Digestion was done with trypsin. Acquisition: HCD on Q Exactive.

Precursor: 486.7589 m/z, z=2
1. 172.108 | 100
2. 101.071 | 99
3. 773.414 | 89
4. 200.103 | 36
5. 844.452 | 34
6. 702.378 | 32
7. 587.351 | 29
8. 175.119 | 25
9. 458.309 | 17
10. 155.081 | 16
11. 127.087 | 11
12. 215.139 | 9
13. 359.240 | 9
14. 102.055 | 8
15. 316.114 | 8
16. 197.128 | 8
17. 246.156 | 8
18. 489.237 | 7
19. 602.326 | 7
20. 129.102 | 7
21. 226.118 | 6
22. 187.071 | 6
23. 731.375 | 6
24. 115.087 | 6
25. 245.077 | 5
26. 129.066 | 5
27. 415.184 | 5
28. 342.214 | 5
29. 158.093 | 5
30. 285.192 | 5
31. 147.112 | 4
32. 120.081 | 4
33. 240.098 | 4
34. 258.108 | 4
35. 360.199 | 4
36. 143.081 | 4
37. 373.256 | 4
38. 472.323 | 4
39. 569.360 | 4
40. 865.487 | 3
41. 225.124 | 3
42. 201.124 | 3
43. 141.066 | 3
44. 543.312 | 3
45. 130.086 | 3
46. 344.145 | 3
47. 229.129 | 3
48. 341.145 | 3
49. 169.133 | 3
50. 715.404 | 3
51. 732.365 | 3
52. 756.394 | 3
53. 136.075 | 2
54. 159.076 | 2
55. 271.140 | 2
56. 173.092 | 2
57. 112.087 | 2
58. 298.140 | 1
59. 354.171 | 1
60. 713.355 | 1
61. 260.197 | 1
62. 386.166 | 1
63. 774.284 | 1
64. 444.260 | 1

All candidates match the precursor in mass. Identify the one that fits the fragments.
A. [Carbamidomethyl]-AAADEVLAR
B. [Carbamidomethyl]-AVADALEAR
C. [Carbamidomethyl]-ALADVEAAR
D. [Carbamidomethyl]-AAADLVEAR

Option A.

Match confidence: high
Identified fragments:
175.119 → y(1)
246.156 → y(2)
359.240 → y(3)
458.309 → y(4)
587.351 → y(5)
702.378 → y(6)
773.414 → y(7)
844.452 → y(8)
129.066 → b(1)
200.103 → b(2)
271.140 → b(3)
386.166 → b(4)
158.093 → y(1)-NH3
229.129 → y(2)-NH3
342.214 → y(3)-NH3
756.394 → y(7)-NH3
101.071 → a(1)
172.108 → a(2)
115.087 → AA-CO internal
143.081 → AA internal
159.076 → AD-CO internal
187.071 → AD internal
245.077 → DE internal
258.108 → AAD internal
316.114 → ADE internal
344.145 → DEV internal
415.184 → ADEV internal
102.055 → immonium E
112.087 → immonium R-NH3